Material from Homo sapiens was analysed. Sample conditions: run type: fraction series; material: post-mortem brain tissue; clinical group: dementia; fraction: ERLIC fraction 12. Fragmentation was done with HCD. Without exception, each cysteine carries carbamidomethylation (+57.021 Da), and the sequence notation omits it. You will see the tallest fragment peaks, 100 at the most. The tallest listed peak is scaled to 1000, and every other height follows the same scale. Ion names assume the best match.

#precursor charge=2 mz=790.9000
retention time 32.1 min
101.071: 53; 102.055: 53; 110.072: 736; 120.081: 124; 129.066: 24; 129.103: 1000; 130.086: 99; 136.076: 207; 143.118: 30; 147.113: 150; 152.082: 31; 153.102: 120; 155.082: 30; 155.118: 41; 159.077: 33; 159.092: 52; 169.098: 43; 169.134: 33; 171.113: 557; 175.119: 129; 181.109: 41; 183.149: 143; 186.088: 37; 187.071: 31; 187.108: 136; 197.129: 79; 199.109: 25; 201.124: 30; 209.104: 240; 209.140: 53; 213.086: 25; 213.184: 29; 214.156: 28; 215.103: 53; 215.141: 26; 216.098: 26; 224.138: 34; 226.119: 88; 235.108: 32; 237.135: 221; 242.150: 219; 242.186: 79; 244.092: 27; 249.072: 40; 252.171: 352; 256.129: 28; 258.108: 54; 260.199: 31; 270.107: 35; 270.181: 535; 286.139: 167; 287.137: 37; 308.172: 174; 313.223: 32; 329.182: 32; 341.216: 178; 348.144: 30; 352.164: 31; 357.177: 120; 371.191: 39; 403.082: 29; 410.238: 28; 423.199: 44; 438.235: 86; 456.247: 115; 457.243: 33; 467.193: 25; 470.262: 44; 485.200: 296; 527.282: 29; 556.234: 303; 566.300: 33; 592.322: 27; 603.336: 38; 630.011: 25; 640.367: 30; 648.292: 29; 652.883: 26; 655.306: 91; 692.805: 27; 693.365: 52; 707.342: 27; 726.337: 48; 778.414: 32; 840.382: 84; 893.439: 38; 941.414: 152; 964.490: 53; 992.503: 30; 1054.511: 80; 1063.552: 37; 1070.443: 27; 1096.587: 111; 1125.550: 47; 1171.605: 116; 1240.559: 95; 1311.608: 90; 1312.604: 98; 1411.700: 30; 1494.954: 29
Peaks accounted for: [(110.07, "immonium H"), (143.12, "a1"), (159.08, "internal AD-CO"), (171.11, "b1"), (181.11, "internal AH-CO"), (186.09, "internal NA"), (187.07, "internal AD"), (187.11, "internal VD-CO"), (209.10, "internal AH"), (209.14, "internal HV-CO"), (215.10, "internal VD"), (216.10, "internal TN"), (237.14, "internal HV"), (242.15, "internal AVA"), (242.19, "a2"), (249.07, "y2"), (252.17, "b2-H2O"), (258.11, "internal ADA"), (270.18, "b2"), (286.14, "internal VAD"), (308.17, "internal VAH"), (313.22, "a3"), (329.18, "internal LTN"), (341.22, "b3"), (348.14, "y3"), (357.18, "internal VADA"), (371.19, "internal ADAL"), (423.20, "internal AHVD"), (438.24, "b4-H2O"), (456.25, "b4"), (467.19, "y4-H2O"), (485.20, "y4"), (527.28, "b5"), (556.23, "y5"), (640.37, "b6"), (655.31, "y6"), (726.34, "y7"), (840.38, "y8"), (941.41, "y9"), (1054.51, "y10"), (1096.59, "b11"), (1125.55, "y11"), (1240.56, "y12"), (1311.61, "y13"), (1312.60, "y13 iso1")]
Call: (ac)-KVADALTNAVAHVDD (98%)
Elemental formula: C67H109N19O25; Monoisotopic mass: 1579.7842 Da; Mass error: +0.8 ppm; Matched intensity: 62%; Bond coverage: 13 of 14; Species: Homo sapiens; Precursor neutral mass: 1579.785 Da